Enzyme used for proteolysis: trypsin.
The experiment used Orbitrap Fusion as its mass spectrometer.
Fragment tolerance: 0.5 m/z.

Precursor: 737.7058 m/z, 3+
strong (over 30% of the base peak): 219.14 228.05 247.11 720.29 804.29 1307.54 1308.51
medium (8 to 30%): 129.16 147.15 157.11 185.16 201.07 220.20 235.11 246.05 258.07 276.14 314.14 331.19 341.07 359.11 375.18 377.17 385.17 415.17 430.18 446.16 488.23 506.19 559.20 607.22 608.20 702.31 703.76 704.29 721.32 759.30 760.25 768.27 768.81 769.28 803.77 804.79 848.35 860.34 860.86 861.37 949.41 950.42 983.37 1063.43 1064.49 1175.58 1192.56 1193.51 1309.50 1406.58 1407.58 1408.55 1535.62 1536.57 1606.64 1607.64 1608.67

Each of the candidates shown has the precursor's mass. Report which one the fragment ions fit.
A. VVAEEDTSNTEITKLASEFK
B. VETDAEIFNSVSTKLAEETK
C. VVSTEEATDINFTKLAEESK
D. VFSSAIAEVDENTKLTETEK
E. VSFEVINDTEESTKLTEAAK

D (VFSSAIAEVDENTKLTETEK). For the b and y ions, the match counts are 3 for A, 5 for B, 8 for C, 20 for D and 6 for E.

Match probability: 0.99
Peak identities: 147.15 -> y1, 276.14 -> y2, 377.17 -> y3, 506.19 -> y4, 607.22 -> y5, 720.29 -> y6, 848.35 -> y7, 949.41 -> y8, 1063.43 -> y9, 1192.56 -> y10, 1307.54 -> y11, 1406.58 -> y12, 703.76 -> y12++, 1535.62 -> y13, 768.81 -> y13++, 1606.64 -> y14, 804.29 -> y14++, 860.86 -> y15++, 983.37 -> y18++, 247.11 -> b2, 258.07 -> y2-H2O, 359.11 -> y3-H2O, 488.23 -> y4-H2O, 702.31 -> y6-H2O, 759.30 -> y13-H2O++, 219.14 -> a2, 608.20 -> y5 isotope, 721.32 -> y6 isotope, 1064.49 -> y9 isotope, 1193.51 -> y10 isotope, 1308.51 -> y11 isotope, 1536.57 -> y13 isotope